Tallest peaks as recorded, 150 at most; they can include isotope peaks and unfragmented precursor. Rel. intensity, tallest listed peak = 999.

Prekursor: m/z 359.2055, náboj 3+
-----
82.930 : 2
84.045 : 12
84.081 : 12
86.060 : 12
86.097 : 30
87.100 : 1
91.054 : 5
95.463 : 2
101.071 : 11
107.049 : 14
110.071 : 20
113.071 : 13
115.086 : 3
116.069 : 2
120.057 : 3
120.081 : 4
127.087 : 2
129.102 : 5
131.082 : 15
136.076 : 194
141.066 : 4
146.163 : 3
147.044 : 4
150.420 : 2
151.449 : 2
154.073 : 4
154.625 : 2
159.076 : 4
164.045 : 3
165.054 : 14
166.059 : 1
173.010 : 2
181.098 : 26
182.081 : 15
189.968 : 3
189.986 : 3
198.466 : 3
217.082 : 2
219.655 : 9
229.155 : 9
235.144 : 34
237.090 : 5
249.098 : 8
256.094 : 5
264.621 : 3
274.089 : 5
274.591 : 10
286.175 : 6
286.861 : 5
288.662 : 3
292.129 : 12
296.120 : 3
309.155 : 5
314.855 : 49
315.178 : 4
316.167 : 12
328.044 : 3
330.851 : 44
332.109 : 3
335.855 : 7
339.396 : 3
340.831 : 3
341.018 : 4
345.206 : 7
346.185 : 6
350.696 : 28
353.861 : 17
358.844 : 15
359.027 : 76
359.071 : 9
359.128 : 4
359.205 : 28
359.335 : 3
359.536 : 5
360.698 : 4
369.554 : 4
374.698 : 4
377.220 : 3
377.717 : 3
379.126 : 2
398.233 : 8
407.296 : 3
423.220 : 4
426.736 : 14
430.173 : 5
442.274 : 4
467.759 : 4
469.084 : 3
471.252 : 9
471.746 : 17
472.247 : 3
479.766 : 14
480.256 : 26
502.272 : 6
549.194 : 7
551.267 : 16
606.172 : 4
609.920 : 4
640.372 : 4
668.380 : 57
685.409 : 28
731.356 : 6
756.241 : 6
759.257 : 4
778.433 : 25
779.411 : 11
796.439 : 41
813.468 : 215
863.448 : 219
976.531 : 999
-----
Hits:
- VYQSRRGPL | 90%
Elemental formula: C47H78N16O13 | Calculated monoisotopic mass: 1074.5934 Da | Intensity explained: 64% | Source protein: Galectin-3-binding protein (LGALS3BP, Q08380) | Neutral mass: 1074.595 Da
What each peak is:
- 84.05: Imm-Q-NH3
- 86.10: Imm-L/I
- 87.10: Imm-L/I M+1
- 101.07: Imm-Q
- 136.08: Imm-Y
- 229.16: y2
- 235.14: a2
- 286.18: y3
- 292.13: int YQ
- 309.16: b5-NH3^2
- 359.21: prec^3
- 359.54: prec^3 M+1
- 398.23: y7-H2O^2
- 442.27: y4
- 479.77: y8-H2O^2
- 480.26: y8-NH3^2
- 668.38: y6-NH3
- 685.41: y6
- 796.44: y7-NH3
- 813.47: y7
- 976.53: y8

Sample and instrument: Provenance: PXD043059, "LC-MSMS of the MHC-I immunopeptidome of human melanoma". The origin of the sample is Homo sapiens. Recorded for this sample: extract: MHC class I immunoprecipitated peptides. Protease treatment was omitted before the peptides were measured. Data acquired on orbitrap.